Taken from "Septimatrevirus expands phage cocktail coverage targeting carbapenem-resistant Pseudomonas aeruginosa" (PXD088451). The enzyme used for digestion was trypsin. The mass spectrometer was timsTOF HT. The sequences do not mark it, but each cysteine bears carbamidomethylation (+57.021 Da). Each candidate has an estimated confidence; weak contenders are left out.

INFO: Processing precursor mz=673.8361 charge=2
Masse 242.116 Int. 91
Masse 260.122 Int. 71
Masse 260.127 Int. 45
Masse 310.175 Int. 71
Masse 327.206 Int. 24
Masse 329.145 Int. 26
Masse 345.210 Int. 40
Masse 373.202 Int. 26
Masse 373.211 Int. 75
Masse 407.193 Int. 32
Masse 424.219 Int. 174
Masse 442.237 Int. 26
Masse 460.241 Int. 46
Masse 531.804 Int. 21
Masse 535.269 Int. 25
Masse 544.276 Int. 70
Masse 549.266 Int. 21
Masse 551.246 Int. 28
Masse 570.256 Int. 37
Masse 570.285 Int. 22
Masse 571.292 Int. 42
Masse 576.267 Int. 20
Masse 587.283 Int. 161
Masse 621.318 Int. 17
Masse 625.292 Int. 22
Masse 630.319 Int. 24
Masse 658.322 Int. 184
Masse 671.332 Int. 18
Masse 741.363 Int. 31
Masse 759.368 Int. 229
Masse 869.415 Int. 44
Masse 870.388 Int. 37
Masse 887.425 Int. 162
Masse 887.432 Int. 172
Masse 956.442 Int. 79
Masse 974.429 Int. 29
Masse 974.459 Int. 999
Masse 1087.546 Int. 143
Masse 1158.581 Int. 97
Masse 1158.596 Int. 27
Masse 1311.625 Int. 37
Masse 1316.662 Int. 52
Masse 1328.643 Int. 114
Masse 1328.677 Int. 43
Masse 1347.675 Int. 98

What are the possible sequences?
STAISQTAYNYK [near certain]

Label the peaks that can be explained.
310.18 = y2, 424.22 = y3, 587.28 = y4, 658.32 = y5, 759.37 = y6, 887.43 = y7, 974.46 = y8, 1087.55 = y9, 544.28 = y9(2+), 1158.58 = y10, 630.32 = y11(2+), 260.12 = b3, 373.21 = b4, 460.24 = b5, 407.19 = y3-17, 570.26 = y4-17, 741.36 = y6-18, 869.42 = y7-18, 956.44 = y8-18, 535.27 = y9-18(2+), 621.32 = y11-18(2+), 242.12 = b3-18, 442.24 = b5-18, 570.29 = b6-18, 671.33 = b7-18

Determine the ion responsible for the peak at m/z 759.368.
m/z 759.368 is assigned as y6, that is, the last 6 residues (TAYNYK), charge 1+.

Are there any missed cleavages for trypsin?
No missed sites.